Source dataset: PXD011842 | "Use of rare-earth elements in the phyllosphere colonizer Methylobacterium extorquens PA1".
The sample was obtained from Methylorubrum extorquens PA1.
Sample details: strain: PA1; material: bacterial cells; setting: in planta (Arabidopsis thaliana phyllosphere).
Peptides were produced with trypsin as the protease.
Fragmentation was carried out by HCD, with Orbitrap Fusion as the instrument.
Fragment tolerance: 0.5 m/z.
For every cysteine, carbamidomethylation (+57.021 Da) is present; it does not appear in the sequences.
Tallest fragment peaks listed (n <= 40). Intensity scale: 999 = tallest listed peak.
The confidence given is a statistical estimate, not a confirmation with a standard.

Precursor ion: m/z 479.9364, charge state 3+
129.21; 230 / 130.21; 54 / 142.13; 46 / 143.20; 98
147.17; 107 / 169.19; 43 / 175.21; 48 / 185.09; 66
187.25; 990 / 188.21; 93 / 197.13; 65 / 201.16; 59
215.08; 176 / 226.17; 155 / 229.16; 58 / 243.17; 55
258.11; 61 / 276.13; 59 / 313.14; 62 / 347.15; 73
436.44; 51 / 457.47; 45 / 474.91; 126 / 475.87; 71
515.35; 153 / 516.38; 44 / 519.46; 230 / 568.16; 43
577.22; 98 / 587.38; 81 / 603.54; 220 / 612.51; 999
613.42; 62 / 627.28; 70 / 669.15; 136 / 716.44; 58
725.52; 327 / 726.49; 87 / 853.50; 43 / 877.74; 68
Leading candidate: TLADSPKPLPAAEK
Probability: 0.99
Formula: C64H108N16O21 | Theoretical neutral mass: 1436.7875 Da | Matched intensity: 72% | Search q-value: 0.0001 | Stretches of unproven order: S5-P6, P8-L9, P10-A11
Fragment annotation: y12^2+ = 612.51; a2 = 187.25; y7 = 725.52; y1-H2O = 129.21; y10^2+ = 519.46; y12-H2O^2+ = 603.54; b2 = 215.08; y5 = 515.35; y13^2+ = 669.15; y1 = 147.17; y11^2+ = 577.22; y7 isotope = 726.49; y3 = 347.15; b2-H2O = 197.13; y2 = 276.13; y5 isotope = 516.38; y8 = 853.50